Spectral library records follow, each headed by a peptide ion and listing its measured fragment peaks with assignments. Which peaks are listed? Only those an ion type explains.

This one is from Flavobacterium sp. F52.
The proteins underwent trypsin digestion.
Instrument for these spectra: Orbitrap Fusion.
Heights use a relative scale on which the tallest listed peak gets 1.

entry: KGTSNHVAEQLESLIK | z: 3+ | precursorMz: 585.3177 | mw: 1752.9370
         MZ  norm. int.  Annotation
===================================
    313.157        0.46        b6++
    362.689        0.26        b7++
    398.204        0.17        b8++
    422.216        0.13   int(NHVA)
    462.734        0.16        b9++
    526.757        0.55       b10++
    579.642        1.00 prec-NH3+++
    583.300        0.12       b11++
    589.354        0.25          y5
    625.302        0.46          b6
    639.308        0.13   b12-NH3++
    682.327        0.39   b13-H2O++
    702.438        0.28          y6
    784.914        0.11       y14++
    813.424        0.40       y15++
   1030.573        0.48          y9
Assignment confidence: very high, 99%

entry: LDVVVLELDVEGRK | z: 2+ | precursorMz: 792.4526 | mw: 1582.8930
         MZ  norm. int.  Annotation
===================================
    328.186        0.85          b3
    413.241        0.16   int(DVVV)
    427.252        0.85          b4
    441.269        0.15   int(VVLE)
    489.279        0.18          y4
    526.321        0.61          b5
    529.794        0.14        y9++
    579.325        0.24       y10++
    588.343        0.47          y5
    628.864        0.21       y11++
    629.361        0.23 y11++ isotope
    639.401        0.17          b6
    678.396        0.46       y12++
    703.378        0.64          y6
    735.903        0.23       y13++
    736.411        0.24 y13++ isotope
    768.445        0.22          b7
    783.435        0.17  prec-H2O++
    816.453        0.60          y7
    945.499        0.54          y8
   1058.582        1.00          y9
   1157.651        0.30         y10
Assignment confidence: high, 85%
Other possibilities: LDVVVLELDVDARK - very low, 15%